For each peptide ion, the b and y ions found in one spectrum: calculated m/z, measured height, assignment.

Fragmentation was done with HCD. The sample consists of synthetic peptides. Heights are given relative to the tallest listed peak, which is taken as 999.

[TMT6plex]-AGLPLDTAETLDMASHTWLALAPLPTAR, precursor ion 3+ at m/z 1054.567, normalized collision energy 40
175.119 210 y1
246.156 30 y2
301.207 170 b1
347.204 20 y3
358.229 420 b2
444.257 250 y4
471.313 999 b3
557.341 30 y5
568.366 50 b4
654.393 440 y6
681.450 230 b5
725.430 340 y7
796.477 649 b6
838.515 280 y8
897.524 220 b7
909.552 539 y9
968.561 240 b8
977.493 60 b17++
1022.636 400 y10
1097.604 280 b9
1127.075 20 b19++
1198.652 110 b10
1208.715 519 y11
1309.763 450 y12
1311.736 90 b11
1426.763 270 b12
1446.822 130 y13
1533.854 140 y14
1557.803 80 b13
1604.891 100 y15
1628.840 80 b14
1715.872 60 b15
1735.931 70 y16
1850.958 50 y17

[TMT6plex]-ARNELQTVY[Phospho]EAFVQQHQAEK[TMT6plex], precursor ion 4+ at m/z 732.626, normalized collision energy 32
229.158 20 b2++
286.179 20 b3++
301.207 30 b1
350.701 160 b4++
376.276 380 y1
407.243 60 b5++
421.240 410 y5++
471.272 290 b6++
505.318 370 y2
521.796 200 b7++
549.299 120 y7++
571.330 310 b8++
576.355 999 y3
598.833 80 y8++
672.367 40 y9++
692.845 210 b9++
700.394 60 b4
704.414 739 y4
707.886 80 y10++
742.030 80 b16+++
743.370 60 y16+++
757.366 470 b10++
772.407 40 y11++
784.716 90 b17+++
792.885 879 b11++
813.478 40 b5
841.473 320 y5
866.419 440 b12++
893.922 70 y12++
915.953 180 b13++
941.537 60 b6
969.531 90 y6
979.982 70 b14++
993.980 30 y14++
1044.012 60 b15++
1097.590 50 y7
1141.653 40 b8

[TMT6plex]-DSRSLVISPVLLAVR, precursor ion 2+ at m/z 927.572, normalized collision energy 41
175.119 789 y1
274.187 80 y2
432.229 60 b2
458.309 70 y4
500.803 80 b7++
544.319 210 b8++
571.393 50 y5
588.330 60 b3
592.845 230 b9++
642.380 649 b10++
670.461 10 y6
698.922 450 b11++
711.961 30 y13++
755.477 999 y14++
767.514 170 y7
788.446 30 b5
790.982 60 b13++
840.516 30 b14++
854.546 190 y8
887.515 140 b6
967.630 160 y9
1000.599 60 b7
1066.698 130 y10
1087.631 50 b8
1179.782 90 y11
1266.814 130 y12
1283.752 50 b10
1396.836 20 b11
1509.948 20 y14

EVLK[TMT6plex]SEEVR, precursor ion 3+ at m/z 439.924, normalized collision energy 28
175.119 140 y1
229.118 160 b2
274.187 190 y2
310.156 40 y5++
342.202 20 b3
403.230 290 y3
488.785 879 y6++
532.273 210 y4
545.327 999 y7++
619.305 739 y5

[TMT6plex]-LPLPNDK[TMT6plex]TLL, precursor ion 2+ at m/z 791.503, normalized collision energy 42
343.254 999 b1
440.307 210 b2
515.311 50 y7++
553.391 230 b3
618.889 40 b7++
669.413 30 b8++
703.492 380 y4
764.487 20 b5
818.518 80 y5
879.514 80 b6
932.561 70 y6
1029.614 569 y7
1142.698 60 y8
1239.751 260 y9

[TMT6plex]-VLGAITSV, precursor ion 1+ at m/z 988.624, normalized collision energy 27
306.166 30 y3
329.239 320 b1
442.323 380 b2
499.344 200 b3
570.381 629 b4
660.393 100 y7
683.465 999 b5
784.513 529 b6
871.545 260 b7

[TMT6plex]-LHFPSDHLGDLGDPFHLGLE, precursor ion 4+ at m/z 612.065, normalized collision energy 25
148.060 380 y1
261.145 50 y2
406.719 559 y7++
411.891 30 b9+++
431.250 30 y4
450.233 310 b10+++
463.750 30 b6++
464.232 50 y8++
487.928 110 b11+++
506.935 140 b12+++
532.280 110 b7++
545.277 999 b13+++
545.599 599 y15+++
568.309 110 y5
588.822 90 b8++
674.846 330 b10++
710.032 80 b17+++
715.377 50 y6
729.039 569 b18+++
731.388 130 b11++
759.899 140 b12++
760.381 80 y14++
766.734 340 b19+++
812.430 579 y7
817.412 659 b13++
817.894 490 y15++
927.457 60 y8
939.473 100 b15++
984.479 150 y9
1269.611 30 y12

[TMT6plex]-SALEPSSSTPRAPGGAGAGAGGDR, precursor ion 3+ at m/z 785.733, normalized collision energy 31
175.119 719 y1
290.146 10 y2
317.202 240 b1
347.167 20 y3
388.239 350 b2
404.189 40 y4
471.723 120 y12++
475.226 30 y5
501.323 370 b3
507.242 40 y13++
532.247 70 y6
585.292 10 y14++
603.284 30 y7
630.366 999 b4
633.819 240 y15++
660.306 80 y8
671.862 260 b11++
684.342 60 y16++
707.380 60 b12++
727.419 20 b5
727.858 60 y17++
731.343 50 y9
771.374 340 y18++
784.418 30 b14++
788.365 60 y10

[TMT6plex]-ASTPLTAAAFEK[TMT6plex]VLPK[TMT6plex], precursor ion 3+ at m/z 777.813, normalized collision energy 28
301.207 180 b1
376.276 140 y1
388.239 80 b2
473.328 999 y2
489.287 320 b3
521.873 390 y5++
586.413 340 y3
659.929 120 y7++
685.481 160 y4
695.447 60 y8++
699.424 40 b5
730.966 80 y9++
766.484 70 y10++
817.008 50 y11++
823.980 290 b12++
871.509 30 b7
873.514 380 b13++
922.076 290 y13++
930.056 649 b14++
972.600 40 y14++
1013.583 50 b9
1016.116 110 y15++
1289.694 40 b11

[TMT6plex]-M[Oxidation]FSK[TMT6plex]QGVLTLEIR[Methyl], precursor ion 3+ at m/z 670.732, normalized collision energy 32
189.135 360 y1
302.219 999 y2
377.206 60 b1
431.261 20 y3
484.786 60 b4++
544.345 20 y4
548.815 90 b5++
577.326 70 b6++
626.860 140 b7++
645.393 70 y5
683.402 130 b8++
700.445 90 y10++
733.926 110 b9++
743.961 60 y11++
758.477 190 y6
790.468 70 b10++
817.496 140 y12++
854.989 539 b11++
911.531 70 b12++
914.567 80 y8
1042.625 40 y9

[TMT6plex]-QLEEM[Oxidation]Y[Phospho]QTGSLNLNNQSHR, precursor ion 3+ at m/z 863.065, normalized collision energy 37
175.119 500 y1
312.178 230 y2
321.159 20 y5++
358.229 410 b1
399.210 360 y3
434.723 70 y7++
471.313 480 b2
491.744 70 y8++
527.268 170 y4
548.286 40 y9++
591.802 20 y10++
600.355 889 b3
641.311 340 y5
670.837 20 y12++
729.398 999 b4
755.354 629 y6
868.438 380 y7
876.433 769 b5
982.481 649 y8
1095.565 220 y9
1119.463 240 b6
1182.597 190 y10
1239.619 430 y11
1247.522 80 b7
1340.667 260 y12
1348.569 30 b8
1468.725 30 y13

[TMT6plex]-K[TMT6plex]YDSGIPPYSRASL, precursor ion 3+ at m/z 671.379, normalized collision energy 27
219.134 20 y2
294.218 30 b1++
375.749 20 b2++
397.214 50 y7++
433.263 669 b3++
445.740 629 y8++
476.779 50 b4++
505.290 240 b5++
533.304 20 y5
561.832 999 b6++
587.428 20 b1
610.358 70 b7++
696.367 20 y6
740.416 20 b9++
783.932 10 b10++
793.420 140 y7
865.518 20 b3
890.473 440 y8
1009.572 40 b5
1060.579 20 y10
1122.656 150 b6
1147.611 100 y11

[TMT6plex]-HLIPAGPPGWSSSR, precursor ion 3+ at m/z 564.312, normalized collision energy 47
175.119 190 y1
184.118 20 b1++
262.151 30 y2
297.202 20 b3++
349.183 40 y3
367.229 999 b1
388.688 40 y7++
436.215 80 y4
437.214 40 y8++
480.313 659 b2
593.397 260 b3
622.294 50 y5
679.316 130 y6
776.369 250 y7
818.509 10 b6
873.421 30 y8
930.443 50 y9
1001.480 30 y10
1098.533 20 y11

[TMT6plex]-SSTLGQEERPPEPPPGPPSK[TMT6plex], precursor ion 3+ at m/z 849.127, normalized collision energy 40
280.684 40 y3++
317.202 470 b1
329.210 220 y4++
376.276 390 y1
404.234 519 b2
406.247 160 y6++
454.774 470 y7++
463.308 70 y2
503.300 210 y8++
505.282 579 b3
560.361 529 y3
609.320 310 b9++
618.366 480 b4
657.413 999 y4
664.874 90 y11++
675.387 320 b5
706.373 50 b11++
714.435 719 y5
742.925 50 y12++
770.894 430 b12++
803.446 400 b6
807.446 50 y13++
811.488 989 y6
819.420 170 b13++
867.947 60 b14++
908.540 789 y7
932.489 320 b7
944.984 90 b16++
964.507 80 y16++
1005.593 500 y8
1061.531 310 b8
1217.632 80 b9
1328.741 150 y11
1540.781 200 b12